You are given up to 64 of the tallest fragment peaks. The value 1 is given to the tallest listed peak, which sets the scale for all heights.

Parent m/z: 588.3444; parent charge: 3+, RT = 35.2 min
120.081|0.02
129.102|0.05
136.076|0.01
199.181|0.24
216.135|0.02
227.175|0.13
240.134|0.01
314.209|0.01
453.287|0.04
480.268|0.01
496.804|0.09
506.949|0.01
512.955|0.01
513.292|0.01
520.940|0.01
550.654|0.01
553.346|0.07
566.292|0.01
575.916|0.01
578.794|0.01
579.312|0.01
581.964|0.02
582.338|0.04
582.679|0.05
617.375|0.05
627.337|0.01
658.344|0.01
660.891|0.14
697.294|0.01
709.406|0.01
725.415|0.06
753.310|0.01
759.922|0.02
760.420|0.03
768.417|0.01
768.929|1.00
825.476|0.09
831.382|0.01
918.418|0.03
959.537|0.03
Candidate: IISESQLSPPVIPARR (0.99)
Molecular formula: C78H135N23O23
Calculated mass: 1762.0101 Da
Neutral mass: 1762.011 Da
Stretches of unproven order: P9-R16
What each peak is:
m/z 768.929: y14²⁺
m/z 199.181: a2
m/z 660.891: y12²⁺
m/z 227.175: b2
m/z 496.804: y9²⁺
m/z 825.476: y15²⁺
m/z 553.346: y10²⁺
m/z 725.415: y13²⁺
m/z 617.375: y11²⁺
m/z 453.287: y8²⁺
m/z 582.338: parent-H2O³⁺
m/z 760.420: y14-NH3²⁺
m/z 759.922: y14-H2O²⁺
m/z 314.209: b3
m/z 658.344: b6
m/z 513.292: y14³⁺+i
m/z 512.955: y14³⁺

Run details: Sample conditions: run type: standard. The data were collected using HCD fragmentation. No biological sample was used; the peptides were synthesised.